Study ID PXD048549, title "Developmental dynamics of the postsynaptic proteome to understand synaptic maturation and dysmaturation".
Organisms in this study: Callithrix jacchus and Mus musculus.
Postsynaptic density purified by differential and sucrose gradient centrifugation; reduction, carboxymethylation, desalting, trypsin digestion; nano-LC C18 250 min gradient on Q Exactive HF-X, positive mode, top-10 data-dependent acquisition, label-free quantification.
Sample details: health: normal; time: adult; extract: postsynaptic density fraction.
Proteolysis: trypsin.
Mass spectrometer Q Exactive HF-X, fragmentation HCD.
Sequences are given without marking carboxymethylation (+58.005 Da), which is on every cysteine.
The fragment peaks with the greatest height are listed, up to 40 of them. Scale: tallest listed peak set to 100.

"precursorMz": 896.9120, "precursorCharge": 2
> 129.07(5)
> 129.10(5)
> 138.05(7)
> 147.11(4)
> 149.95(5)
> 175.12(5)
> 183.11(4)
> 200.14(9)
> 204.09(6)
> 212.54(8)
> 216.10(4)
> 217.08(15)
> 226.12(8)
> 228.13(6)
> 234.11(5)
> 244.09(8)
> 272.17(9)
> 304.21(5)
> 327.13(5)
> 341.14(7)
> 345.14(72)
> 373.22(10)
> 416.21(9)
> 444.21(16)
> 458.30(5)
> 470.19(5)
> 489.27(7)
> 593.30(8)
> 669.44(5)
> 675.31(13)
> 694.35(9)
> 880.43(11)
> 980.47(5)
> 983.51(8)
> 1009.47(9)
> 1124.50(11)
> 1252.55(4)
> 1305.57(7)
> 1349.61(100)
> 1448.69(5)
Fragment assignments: {"175.12": "y1 +R", "272.17": "y2 +P", "373.22": "y3 +T", "593.30": "y5 +GY", "694.35": "y6 +T", "880.43": "y7 +W", "1009.47": "y8 +E", "1124.50": "y9 +D", "1252.55": "y10 +Q", "1349.61": "y11 +P", "675.31": "y11++", "217.08": "b2 +TD", "345.14": "b3 +Q", "444.21": "b4 +V", "327.13": "b3-H2O", "416.21": "a4", "200.14": "int(QV-CO)", "216.10": "int(DQ-CO)", "226.12": "int(PQ)", "228.13": "int(QV)", "244.09": "int(DQ)", "341.14": "int(PQD)", "470.19": "int(PQDE)"}
Proposed peptide: TDQVPQDEWTGYTPR - 99%
Mods: none
Formula: C78H113N21O28
Monoisotopic mass: 1791.8064 Da
Matched intensity: 79%
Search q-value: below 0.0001
Measured neutral mass: 1791.809 Da
Order not fixed by the main ion series: T1-D2, G11-Y12